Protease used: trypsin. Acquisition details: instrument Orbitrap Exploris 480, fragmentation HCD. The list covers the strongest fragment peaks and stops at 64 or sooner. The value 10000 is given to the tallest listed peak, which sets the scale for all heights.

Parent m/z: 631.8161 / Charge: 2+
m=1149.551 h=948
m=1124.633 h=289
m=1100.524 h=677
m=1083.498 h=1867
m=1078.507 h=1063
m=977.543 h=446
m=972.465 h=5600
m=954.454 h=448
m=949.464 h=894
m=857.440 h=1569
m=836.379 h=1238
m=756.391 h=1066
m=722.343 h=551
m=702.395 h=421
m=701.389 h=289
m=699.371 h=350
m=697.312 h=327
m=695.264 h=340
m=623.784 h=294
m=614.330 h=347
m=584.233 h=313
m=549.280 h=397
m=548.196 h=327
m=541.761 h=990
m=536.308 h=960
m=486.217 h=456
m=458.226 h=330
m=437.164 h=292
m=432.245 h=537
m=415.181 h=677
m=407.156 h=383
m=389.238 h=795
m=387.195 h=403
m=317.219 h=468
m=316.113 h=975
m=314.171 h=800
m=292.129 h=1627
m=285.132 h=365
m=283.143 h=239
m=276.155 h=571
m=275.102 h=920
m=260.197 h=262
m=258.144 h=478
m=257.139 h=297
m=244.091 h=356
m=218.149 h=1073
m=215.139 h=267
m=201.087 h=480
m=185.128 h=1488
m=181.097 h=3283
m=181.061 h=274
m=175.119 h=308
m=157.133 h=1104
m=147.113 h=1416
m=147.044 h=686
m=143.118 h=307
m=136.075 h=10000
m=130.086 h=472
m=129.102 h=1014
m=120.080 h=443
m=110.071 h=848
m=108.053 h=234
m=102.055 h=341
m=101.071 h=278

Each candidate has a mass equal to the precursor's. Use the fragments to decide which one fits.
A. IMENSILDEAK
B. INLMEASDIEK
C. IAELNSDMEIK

The answer is C.

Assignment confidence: 0.99
Fragment ions:
102.055 → immonium E
129.102 → y1-H2O
130.086 → y1-NH3
147.113 → y1
157.133 → a2
185.128 → b2
260.197 → y2
314.171 → b3
389.238 → y3
722.343 → y6
836.379 → y7
949.464 → y8
1078.507 → y9
1149.551 → y10
Probably co-isolated: YQDTGYFLEK, 2+, precursor 632.29. Ions: y2 276.155, b2 292.129, b3 407.156, y4 536.308, y5 699.371, y6 756.391, y7 857.440, y8 972.465, y9 1100.524